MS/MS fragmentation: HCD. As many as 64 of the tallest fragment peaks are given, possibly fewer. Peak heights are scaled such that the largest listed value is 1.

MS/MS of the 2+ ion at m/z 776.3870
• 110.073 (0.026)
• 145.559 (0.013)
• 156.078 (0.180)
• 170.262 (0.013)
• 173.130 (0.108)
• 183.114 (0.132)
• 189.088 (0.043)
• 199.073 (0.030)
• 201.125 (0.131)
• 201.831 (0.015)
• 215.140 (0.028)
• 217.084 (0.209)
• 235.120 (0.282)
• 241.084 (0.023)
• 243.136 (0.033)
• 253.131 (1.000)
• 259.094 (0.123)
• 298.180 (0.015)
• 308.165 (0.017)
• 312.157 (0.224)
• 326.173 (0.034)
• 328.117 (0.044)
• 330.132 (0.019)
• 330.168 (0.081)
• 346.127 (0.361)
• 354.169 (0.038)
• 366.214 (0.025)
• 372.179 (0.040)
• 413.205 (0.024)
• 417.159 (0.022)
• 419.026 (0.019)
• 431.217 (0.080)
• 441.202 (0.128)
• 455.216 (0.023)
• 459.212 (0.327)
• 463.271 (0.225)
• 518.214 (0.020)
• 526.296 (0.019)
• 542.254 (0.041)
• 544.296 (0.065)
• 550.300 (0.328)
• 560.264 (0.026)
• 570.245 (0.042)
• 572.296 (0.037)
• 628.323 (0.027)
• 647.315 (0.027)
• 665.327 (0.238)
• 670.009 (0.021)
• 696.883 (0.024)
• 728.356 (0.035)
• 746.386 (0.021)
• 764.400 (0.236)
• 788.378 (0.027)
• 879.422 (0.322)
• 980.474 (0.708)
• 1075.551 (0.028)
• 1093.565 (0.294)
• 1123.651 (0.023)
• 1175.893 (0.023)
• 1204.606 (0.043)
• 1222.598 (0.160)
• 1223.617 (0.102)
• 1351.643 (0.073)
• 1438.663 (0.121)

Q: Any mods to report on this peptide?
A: Negative.

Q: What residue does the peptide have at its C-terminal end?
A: That is histidine (H).

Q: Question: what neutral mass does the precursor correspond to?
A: It is 1550.759 Da, since (m/z − 1.00728) × 2 gives that value.

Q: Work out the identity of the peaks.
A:
- H immonium, 110.073
- y1, 156.078
- a2, 173.130
- b2-H2O, 183.114
- SE-CO internal, 189.088
- SE-H2O internal, 199.073
- b2, 201.125
- LT internal, 215.140
- SE internal, 217.084
- y2-H2O, 235.120
- EE-H2O internal, 241.084
- EL internal, 243.136
- y2, 253.131
- EE internal, 259.094
- SPL internal, 298.180
- b3-H2O, 312.157
- SEE-H2O internal, 328.117
- DVD internal, 330.132
- b3, 330.168
- SEE internal, 346.127
- EEL-H2O internal, 354.169
- y3, 366.214
- EEL internal, 372.179
- DSPL internal, 413.205
- y8-H2O++, 431.217
- b4-H2O, 441.202
- b4, 459.212
- y4, 463.271
- y5, 550.300
- b5, 572.296
- y6-H2O, 647.315
- y6, 665.327
- y7-H2O, 746.386
- y7, 764.400
- b7, 788.378
- y8, 879.422
- y9, 980.474
- y10-H2O, 1075.551
- y10, 1093.565
- y11-H2O, 1204.606
- y11, 1222.598
- y12, 1351.643
- y13, 1438.663

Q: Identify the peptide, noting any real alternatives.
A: ISEELTDVDSPLPH - 99%

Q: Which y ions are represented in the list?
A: y1, y2, y3, y4, y5, y6, y7, y8, y9, y10, y11, y12 and y13.

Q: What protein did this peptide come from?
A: Ermin (ERMN, Q8TAM6), residues 29 to 42.